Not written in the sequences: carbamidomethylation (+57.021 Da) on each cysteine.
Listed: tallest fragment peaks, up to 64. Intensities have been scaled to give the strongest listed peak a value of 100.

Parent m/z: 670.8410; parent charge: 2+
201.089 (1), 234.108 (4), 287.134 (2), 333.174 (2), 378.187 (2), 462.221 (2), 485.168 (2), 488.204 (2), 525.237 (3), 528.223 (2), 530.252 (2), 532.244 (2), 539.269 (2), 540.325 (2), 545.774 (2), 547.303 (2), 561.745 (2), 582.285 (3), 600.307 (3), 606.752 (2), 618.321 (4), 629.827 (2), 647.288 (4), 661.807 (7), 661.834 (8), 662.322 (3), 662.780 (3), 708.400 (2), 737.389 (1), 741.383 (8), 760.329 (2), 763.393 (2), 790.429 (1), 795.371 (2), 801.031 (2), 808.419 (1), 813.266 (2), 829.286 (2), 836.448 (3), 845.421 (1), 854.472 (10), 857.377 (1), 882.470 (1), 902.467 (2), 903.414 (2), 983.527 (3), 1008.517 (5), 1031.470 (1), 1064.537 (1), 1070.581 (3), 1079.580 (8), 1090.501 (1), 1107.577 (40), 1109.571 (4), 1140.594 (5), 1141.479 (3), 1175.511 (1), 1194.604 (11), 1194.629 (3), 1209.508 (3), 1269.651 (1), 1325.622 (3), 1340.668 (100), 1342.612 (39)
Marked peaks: 234.108 -> y2, 333.174 -> y3, 547.303 -> y4, 741.383 -> y6, 854.472 -> y7, 1140.594 -> y10, 1269.651 -> y11, 201.089 -> b2, 600.307 -> b6, 1008.517 -> b9, 1107.577 -> b10, 1194.604 -> b11, 836.448 -> y7-H2O, 582.285 -> b6-H2O, 545.774 -> b10-NH3^2, 1079.580 -> a10, 661.834 -> precursor-H2O^2, 662.322 -> precursor-NH3^2, 287.134 -> int(ASQ)
Candidates, best first:
* AEASQLGHK[hydroxyisobutyryl]VSQ [90%]
Modifications: hydroxyisobutyrylation on K9
Mass error: -4.3 ppm
Intensity explained: 34%
Bonds covered: 8 of 11
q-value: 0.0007
From protein: Talin-1 (Tln1, P26039)
Position in protein: 1722-1733
Specificity: one end was not made by the enzyme
Stretches of unproven order: A3-Q5, G7-H8

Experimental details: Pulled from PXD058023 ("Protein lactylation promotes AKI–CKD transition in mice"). The sample originates from Mus musculus. Experimental condition: material: kidney. Digestion: trypsin. Measurements were performed with timsTOF Pro as the instrument. Note that fragments of known charge are reported as if singly charged.